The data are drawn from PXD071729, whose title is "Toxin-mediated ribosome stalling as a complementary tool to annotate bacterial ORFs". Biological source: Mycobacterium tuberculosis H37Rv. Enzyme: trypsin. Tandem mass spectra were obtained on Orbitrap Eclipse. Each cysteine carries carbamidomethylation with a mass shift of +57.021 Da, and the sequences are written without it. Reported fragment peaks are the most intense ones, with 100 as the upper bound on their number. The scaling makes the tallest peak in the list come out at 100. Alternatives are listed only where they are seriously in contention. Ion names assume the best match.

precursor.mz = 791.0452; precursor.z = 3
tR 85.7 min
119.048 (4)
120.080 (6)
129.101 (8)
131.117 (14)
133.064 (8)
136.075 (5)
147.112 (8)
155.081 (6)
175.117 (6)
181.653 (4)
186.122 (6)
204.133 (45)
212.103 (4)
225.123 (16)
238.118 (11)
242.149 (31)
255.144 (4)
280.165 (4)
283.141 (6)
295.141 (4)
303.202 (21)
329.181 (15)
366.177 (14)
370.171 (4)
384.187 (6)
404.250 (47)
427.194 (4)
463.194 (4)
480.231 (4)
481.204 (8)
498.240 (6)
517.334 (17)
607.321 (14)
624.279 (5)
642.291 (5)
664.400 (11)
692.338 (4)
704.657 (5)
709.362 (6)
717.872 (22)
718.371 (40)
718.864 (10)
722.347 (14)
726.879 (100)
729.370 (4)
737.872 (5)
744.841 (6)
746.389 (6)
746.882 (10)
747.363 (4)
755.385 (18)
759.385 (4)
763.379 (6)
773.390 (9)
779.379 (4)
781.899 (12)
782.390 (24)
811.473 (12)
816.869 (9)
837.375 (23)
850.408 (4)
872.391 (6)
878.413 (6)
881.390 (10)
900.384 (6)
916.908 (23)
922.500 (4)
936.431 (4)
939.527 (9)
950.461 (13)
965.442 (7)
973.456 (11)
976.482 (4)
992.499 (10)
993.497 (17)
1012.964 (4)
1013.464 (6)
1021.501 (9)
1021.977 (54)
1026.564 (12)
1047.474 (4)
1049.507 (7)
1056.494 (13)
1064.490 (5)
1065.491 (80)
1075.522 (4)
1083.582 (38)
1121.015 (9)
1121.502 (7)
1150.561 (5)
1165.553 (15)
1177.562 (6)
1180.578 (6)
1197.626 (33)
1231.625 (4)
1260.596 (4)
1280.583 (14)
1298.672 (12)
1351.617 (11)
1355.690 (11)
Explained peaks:
m/z 175.12: y1
m/z 225.12: b2-NH3
m/z 242.15: b2
m/z 329.18: b3
m/z 607.32: y4
m/z 722.35: y5
m/z 744.84: y13^2+
m/z 816.87: y15^2+
m/z 837.38: y6
m/z 872.39: y16-H2O^2+
m/z 881.39: y16^2+
m/z 916.91: y17^2+
m/z 950.46: y7
m/z 973.46: y18^2+
m/z 1012.96: y19-H2O^2+
m/z 1013.46: y19-NH3^2+
m/z 1021.50: y8
m/z 1021.98: y19^2+
m/z 1056.49: y20-H2O^2+
m/z 1065.49: y20^2+
m/z 1121.02: y21-NH3^2+
m/z 1165.55: y10
m/z 1280.58: y11
m/z 1351.62: y12
What it could be: {"LQSPLAEGSHADGSAIDDTW[+31.9898]LR": "strong, 85%"}
Modifications: dioxidation on W20
Elemental formula: C100H155N29O38
Bond coverage: 16 of 21
From protein: Acyl-AMP synthetase (fadD31, I6Y7V6)
Position in protein: 462-483
Protein's organism: Mycobacterium tuberculosis
Precursor neutral mass: 2370.114 Da